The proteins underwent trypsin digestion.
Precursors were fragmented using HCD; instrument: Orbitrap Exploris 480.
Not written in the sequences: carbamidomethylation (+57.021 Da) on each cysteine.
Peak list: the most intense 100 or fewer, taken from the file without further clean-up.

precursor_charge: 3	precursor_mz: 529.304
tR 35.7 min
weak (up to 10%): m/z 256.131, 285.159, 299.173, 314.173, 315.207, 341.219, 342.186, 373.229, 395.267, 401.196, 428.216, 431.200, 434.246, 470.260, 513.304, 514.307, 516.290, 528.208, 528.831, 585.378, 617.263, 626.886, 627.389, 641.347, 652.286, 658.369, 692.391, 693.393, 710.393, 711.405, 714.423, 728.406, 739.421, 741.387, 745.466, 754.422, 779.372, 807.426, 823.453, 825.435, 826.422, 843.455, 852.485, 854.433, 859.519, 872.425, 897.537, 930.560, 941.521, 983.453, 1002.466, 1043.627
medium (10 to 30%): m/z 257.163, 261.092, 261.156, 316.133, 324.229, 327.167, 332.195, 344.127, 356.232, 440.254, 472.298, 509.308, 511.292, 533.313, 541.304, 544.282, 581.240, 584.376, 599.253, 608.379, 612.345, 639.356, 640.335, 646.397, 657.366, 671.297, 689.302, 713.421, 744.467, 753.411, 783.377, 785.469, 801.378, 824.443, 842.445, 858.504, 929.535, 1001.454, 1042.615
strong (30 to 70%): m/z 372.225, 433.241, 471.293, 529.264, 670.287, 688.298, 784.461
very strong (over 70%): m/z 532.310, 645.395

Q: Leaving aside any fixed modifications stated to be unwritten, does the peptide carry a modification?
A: No, none to report.

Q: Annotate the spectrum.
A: 261.16 (y2); 332.20 (y3); 433.24 (y4); 532.31 (y5); 645.40 (y6); 744.47 (y7); 858.50 (y8); 929.54 (y9); 1042.62 (y10); 626.89 (y12(2+)); 431.20 (b4); 544.28 (b5); 657.37 (b6); 728.41 (b7); 842.45 (b8); 941.52 (b9); 514.31 (y5-H2O); 513.30 (y10-NH3(2+)); 316.13 (b3-H2O); 639.36 (b6-H2O); 710.39 (b7-H2O); 824.44 (b8-H2O); 516.29 (a5); 285.16 (internal ANV); 299.17 (internal LAN); 324.23 (internal PIL); 342.19 (internal MPI); 395.27 (internal PILA); 509.31 (internal PILAN); 608.38 (internal PILANV); 434.25 (y4 13C); 533.31 (y5 13C); 627.39 (y12(2+) 13C); 646.40 (y6 13C); 658.37 (b6 13C); 745.47 (y7 13C); 843.46 (b8 13C); 1043.63 (y10 13C)

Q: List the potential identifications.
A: TTMPILANVLVTANK 99%

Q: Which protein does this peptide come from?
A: Beta sliding clamp (dnaN, Q1DFQ6), residues 25 to 39.

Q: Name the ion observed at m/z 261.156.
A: The peak at m/z 261.156 comes from y2, that is, the last 2 residues (NK), charge 1+.

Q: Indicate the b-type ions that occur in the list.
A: b4, b5, b6, b7, b8 and b9.

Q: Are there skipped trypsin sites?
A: Missed cleavages: none.